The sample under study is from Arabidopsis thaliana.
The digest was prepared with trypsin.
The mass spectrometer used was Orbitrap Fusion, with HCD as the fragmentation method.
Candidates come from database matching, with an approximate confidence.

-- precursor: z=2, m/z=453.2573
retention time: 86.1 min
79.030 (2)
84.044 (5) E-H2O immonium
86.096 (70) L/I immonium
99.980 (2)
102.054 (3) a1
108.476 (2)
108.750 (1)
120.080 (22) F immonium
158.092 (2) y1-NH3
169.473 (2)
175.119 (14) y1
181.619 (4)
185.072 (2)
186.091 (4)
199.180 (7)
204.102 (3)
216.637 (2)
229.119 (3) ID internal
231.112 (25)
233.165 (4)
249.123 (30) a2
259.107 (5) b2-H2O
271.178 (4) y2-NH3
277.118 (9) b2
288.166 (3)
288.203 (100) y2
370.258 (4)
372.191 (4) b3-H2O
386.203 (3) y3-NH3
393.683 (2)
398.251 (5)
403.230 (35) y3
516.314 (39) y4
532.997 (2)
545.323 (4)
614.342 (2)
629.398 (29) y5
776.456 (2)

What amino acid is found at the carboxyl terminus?
Arginine, i.e. R.

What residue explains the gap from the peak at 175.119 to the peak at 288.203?
The gap amounts to 113.084; the matching residue is leucine or isoleucine (L/I) at residue mass 113.084.

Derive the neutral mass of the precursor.
Subtract 1.00728 from the m/z and multiply the result by 2: 904.500 Da.

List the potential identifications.
* EFIIDLR	99%

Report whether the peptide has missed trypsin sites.
There are none.

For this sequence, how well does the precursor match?
The theoretical m/z is 453.2582, which gives an error of -2.0 ppm.